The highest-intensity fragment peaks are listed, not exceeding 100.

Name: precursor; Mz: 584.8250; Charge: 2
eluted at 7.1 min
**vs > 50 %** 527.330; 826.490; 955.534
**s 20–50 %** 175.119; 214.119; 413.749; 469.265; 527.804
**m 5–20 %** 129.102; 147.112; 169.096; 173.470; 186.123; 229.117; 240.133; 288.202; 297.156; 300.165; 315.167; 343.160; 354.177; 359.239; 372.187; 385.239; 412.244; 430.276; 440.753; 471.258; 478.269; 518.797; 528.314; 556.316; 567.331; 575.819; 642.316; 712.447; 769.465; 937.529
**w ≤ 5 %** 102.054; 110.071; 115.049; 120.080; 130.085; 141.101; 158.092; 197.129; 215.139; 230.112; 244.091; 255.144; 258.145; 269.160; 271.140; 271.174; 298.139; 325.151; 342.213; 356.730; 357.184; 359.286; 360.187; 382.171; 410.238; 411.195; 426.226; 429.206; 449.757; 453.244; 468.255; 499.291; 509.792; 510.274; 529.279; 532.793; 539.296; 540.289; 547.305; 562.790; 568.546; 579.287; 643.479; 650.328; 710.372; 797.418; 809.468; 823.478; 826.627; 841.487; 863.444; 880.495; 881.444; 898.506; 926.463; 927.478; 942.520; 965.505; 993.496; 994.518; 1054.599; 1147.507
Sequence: GGVEK[GG]GPAALR - possible, 60% or GGVEGK[GG]PAALR - possible, 40%
Two adjacent residues could be the other way round.
Neutral mass: 1167.635 Da
Peaks accounted for, assuming the first: 826.490 = y7; 527.330 = y5; 955.534 = y8; 527.804 = y9 2+; 214.119 = b3; 175.119 = y1; 469.265 = y8-H2O 2+; 413.749 = y7 2+; 288.202 = y2; 359.239 = y3; 372.187 = internal EK[GG]; 354.177 = internal EK[GG]-H2O; 343.160 = b4; 937.529 = y8-H2O; 315.167 = a4; 556.316 = y10 2+; 478.269 = y8 2+; 297.156 = internal GPAA; 567.331 = y6-NH3; 240.133 = internal PAA; 471.258 = internal VEK[GG]; 575.819 = precursor-H2O 2+; 229.117 = internal VE; 186.123 = a3; 430.276 = y4; 642.316 = b6; 169.096 = internal PA; 300.165 = internal K[GG]G; 518.797 = y9-H2O 2+; 141.101 = internal PA-CO; 453.244 = internal VEK[GG]-H2O; 429.206 = internal EK[GG]G; 102.054 = Imm-E; 547.305 = y10-H2O 2+; 1054.599 = y9; 809.468 = y7-NH3; 158.092 = y1-NH3; 468.255 = internal K[GG]GPA; 115.049 = b2; 271.174 = y2-NH3; 342.213 = y3-NH3; 325.151 = b4-H2O; 863.444 = b9-H2O; 881.444 = b9

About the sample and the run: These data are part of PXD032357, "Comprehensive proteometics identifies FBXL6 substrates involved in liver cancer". Source species: Mus musculus. Sample conditions: material: liver tissue; health: normal tissue. Proteins were cut into peptides with trypsin. Fragmentation was carried out by HCD, with Orbitrap Fusion as the instrument.